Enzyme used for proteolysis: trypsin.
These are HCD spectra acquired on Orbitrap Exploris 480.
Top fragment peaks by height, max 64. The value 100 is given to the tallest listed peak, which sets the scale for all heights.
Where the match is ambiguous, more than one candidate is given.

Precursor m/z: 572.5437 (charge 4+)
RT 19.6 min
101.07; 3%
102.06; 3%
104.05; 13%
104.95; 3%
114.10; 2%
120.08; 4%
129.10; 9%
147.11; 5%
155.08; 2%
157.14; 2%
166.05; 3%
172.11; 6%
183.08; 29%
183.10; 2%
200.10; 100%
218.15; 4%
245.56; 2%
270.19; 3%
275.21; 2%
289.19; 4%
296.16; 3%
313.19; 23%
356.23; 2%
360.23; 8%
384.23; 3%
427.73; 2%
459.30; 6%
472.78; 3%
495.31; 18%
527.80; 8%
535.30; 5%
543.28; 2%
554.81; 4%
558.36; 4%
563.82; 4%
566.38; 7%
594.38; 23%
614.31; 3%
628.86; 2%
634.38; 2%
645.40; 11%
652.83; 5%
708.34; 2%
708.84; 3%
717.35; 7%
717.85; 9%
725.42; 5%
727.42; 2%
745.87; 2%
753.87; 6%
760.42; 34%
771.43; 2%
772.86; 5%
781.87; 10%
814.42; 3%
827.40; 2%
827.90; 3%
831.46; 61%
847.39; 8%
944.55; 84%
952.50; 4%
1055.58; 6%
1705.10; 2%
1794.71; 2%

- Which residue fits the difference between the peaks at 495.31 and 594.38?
  Difference 99.07, in line with valine (V) (residue mass 99.07).

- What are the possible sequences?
  - LRPGAVMEEGSHAGNFVEMKK (confidence 99%)

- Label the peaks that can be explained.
  102.06 [Imm-E] | 104.05 [Imm-M] | 120.08 [Imm-F] | 129.10 [y1-H2O] | 147.11 [y1] | 270.19 [b2] | 275.21 [y2] | 427.73 [b8++] | 495.31 [b5] | 535.30 [y4] | 566.38 [a6] | 594.38 [b6] | 652.83 [y12++] | 708.34 [y13-H2O++] | 708.84 [y13-NH3++] | 717.35 [y13++] | 717.85 [y13++ 13C] | 725.42 [b7] | 753.87 [b15++] | 772.86 [y14-H2O++] | 781.87 [y14++] | 827.40 [b16++] | 827.90 [b16++ 13C] | 847.39 [y15++] | 952.50 [y8]
Another precursor seems to contribute: AQLADSVVAAAK, 2+, precursor 572.32. Ions: 200.10 [b2] | 218.15 [y2] | 289.19 [y3] | 313.19 [b3] | 360.23 [y4] | 384.23 [b4] | 459.30 [y5] | 558.36 [y6] | 645.40 [y7] | 760.42 [y8] | 831.46 [y9] | 944.55 [y10]